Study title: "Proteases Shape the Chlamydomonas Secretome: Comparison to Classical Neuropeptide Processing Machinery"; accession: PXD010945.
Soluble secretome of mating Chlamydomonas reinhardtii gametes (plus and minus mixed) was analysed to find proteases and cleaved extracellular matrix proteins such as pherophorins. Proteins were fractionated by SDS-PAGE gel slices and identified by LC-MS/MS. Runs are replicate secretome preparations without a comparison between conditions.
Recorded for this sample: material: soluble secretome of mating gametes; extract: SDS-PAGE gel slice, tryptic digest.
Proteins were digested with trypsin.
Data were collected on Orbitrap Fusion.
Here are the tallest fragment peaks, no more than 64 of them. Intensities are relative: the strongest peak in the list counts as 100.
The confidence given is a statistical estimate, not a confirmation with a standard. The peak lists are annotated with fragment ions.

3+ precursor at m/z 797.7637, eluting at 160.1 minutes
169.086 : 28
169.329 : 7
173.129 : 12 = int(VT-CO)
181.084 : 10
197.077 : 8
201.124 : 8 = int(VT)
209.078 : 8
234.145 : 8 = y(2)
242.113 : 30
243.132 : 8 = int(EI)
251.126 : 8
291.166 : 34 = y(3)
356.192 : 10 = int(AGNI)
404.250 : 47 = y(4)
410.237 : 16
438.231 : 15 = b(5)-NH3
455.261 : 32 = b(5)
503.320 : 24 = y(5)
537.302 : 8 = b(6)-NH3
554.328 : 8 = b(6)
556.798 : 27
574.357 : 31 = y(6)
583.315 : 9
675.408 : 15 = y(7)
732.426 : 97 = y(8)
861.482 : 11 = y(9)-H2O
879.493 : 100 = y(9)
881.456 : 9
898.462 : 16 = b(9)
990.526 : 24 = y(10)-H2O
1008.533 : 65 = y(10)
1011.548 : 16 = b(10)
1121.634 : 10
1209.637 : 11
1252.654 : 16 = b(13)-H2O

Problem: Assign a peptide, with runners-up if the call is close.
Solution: VAGNIVTNEITASLEFGTAVLGSK (high, 99%)

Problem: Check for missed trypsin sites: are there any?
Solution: No.

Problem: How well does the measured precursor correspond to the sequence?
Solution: The calculated m/z is 797.7637, so the error is 0.0 ppm.

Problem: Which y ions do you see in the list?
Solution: y2, y3, y4, y5, y6, y7, y8, y9 and y10.